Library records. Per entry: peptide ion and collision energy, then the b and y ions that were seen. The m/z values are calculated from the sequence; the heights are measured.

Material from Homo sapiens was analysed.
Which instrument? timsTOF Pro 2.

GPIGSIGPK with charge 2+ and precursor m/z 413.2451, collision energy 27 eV
244.17:28 (y_2)
268.17:25 (b_3)
301.19:33 (y_3)
325.19:3 (b_4)
414.27:18 (y_4)
501.30:23 (y_5)
558.32:59 (y_6)
671.41:100 (y_7)
768.46:10 (y_8)

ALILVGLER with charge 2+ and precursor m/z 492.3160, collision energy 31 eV
298.21:17 (b_3)
304.16:5 (y_2)
411.30:4 (b_4)
417.25:10 (y_3)
474.27:43 (y_4)
510.36:5 (b_5)
573.34:49 (y_5)
686.42:100 (y_6)
799.50:19 (y_7)
912.59:8 (y_8)

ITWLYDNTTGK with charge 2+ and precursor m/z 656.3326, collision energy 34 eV
401.22:82 (b_3)
406.23:71 (y_4)
514.30:44 (b_4)
635.30:46 (y_6)
798.36:36 (y_7)
911.45:100 (y_8)
1097.53:69 (y_9)
1108.53:30 (b_9)
1198.57:33 (y_10)

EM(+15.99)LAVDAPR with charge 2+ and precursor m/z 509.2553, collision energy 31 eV
272.17:8 (y_2)
277.09:16 (b_2)
343.21:29 (y_3)
390.17:14 (b_3)
458.24:46 (y_4)
461.21:17 (b_4)
557.30:69 (y_5)
628.34:100 (y_6)
741.43:57 (y_7)
888.46:19 (y_8)

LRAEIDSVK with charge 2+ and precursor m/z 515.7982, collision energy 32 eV
270.19:24 (b_2)
333.21:7 (y_3)
341.23:12 (b_3)
448.24:27 (y_4)
470.27:27 (b_4)
561.32:13 (y_5)
583.36:27 (b_5)
698.38:100 (b_6)
761.40:37 (y_7)
785.42:50 (b_7)
884.48:43 (b_8)

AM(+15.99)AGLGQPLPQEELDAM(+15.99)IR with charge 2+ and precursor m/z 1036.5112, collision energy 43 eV
290.12:65 (b_3)
347.14:26 (b_4)
460.22:37 (b_5)
506.28:100 (y_4)
517.24:20 (b_6)
645.30:65 (b_7)
734.39:42 (y_6)
742.36:7 (b_8)
855.44:75 (b_9)
863.43:31 (y_7)
992.47:17 (y_8)
1217.58:20 (y_10)
1427.72:8 (y_12)

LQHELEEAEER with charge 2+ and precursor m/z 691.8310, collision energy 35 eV
304.16:82 (y_2)
379.21:61 (b_3)
433.20:47 (y_3)
504.24:36 (y_4)
508.25:60 (b_4)
621.34:40 (b_5)
633.28:60 (y_5)
750.38:76 (b_6)
762.33:35 (y_6)
875.41:100 (y_7)
950.46:36 (b_8)
1004.45:71 (y_8)
1079.50:26 (b_9)
1141.51:50 (y_9)

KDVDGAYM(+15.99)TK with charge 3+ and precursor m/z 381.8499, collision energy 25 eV
244.13:39 (b_2)
248.16:30 (y_2)
279.63:39 (y_4++)
343.20:29 (b_3)
395.20:91 (y_3)
458.22:19 (b_4)
515.25:58 (b_5)
558.26:100 (y_4)
586.28:28 (b_6)
629.30:23 (y_5)
686.32:18 (y_6)
749.35:25 (b_7)
801.34:13 (y_7)

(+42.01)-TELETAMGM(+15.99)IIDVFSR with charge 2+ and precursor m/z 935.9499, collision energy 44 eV
386.19:100 (b_3)
409.22:45 (y_3)
616.28:52 (b_5)
623.31:57 (y_5)
687.32:31 (b_6)
736.40:59 (y_6)
818.36:27 (b_7)
1053.54:19 (y_9)
1356.67:44 (y_12)
1462.68:11 (b_13)
1485.71:23 (y_13)